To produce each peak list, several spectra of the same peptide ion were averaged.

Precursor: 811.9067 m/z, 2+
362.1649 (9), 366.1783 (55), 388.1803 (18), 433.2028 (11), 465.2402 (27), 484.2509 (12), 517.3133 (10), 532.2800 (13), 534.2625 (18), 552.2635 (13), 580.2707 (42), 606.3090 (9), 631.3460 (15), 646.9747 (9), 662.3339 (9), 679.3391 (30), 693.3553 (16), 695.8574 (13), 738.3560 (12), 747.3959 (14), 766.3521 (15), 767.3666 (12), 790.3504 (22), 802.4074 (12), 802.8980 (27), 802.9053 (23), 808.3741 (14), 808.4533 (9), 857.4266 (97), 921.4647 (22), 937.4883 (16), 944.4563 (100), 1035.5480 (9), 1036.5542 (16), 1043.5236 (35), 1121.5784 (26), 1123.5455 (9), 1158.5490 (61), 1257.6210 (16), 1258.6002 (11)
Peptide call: FAFVDVSPEDLQQK
ID confidence: 0.99
Modifications: none
Fragment assignments:
- y8, 944.46
- y7, 857.43
- y10, 1158.55
- b3, 366.18
- b5, 580.27
- y9, 1043.52
- b6, 679.34
- b4, 465.24
- precursor-18^2, 802.90
- y11, 1257.62
- b7, 766.35
- y5, 631.35
- b7 isotope, 767.37
- y13^2, 738.36
- internal AFVD, 433.20
- internal FVD, 362.16

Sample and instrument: Material from Zea mays was analysed. Fragmented using CID.